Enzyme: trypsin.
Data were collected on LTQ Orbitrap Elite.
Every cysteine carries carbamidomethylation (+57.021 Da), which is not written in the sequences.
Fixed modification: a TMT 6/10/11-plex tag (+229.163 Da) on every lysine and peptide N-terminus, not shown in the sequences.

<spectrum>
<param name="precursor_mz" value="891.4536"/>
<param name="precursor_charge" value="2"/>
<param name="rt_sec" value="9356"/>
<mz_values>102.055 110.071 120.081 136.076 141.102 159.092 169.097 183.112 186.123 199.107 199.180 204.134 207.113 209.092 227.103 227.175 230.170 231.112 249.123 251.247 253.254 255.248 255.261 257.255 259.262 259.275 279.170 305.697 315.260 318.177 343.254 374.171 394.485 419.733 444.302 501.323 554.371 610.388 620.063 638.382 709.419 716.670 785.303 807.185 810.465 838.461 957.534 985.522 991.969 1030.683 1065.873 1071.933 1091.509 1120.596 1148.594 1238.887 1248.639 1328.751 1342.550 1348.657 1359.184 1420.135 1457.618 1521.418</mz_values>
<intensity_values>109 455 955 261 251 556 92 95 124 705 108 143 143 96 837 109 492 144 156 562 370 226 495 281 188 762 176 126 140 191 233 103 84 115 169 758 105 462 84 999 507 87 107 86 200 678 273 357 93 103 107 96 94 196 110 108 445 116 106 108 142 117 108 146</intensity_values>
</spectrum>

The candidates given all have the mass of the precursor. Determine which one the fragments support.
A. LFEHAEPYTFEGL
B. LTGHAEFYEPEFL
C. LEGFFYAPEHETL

B

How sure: very high, 99%
Peak assignments: imm. E = 102.055 | imm. H = 110.071 | imm. F = 120.081 | imm. Y = 136.076 | intact tag = 230.170 | y2 = 279.170 | a1 = 315.260 | b1 = 343.254 | internal PEF = 374.171 | b6 2+ = 419.733 | b2 = 444.302 | b3 = 501.323 | a4 = 610.388 | b4 = 638.382 | b5 = 709.419 | a6 = 810.465 | b6 = 838.461 | a7 = 957.534 | b7 = 985.522 | a8 = 1120.596 | b8 = 1148.594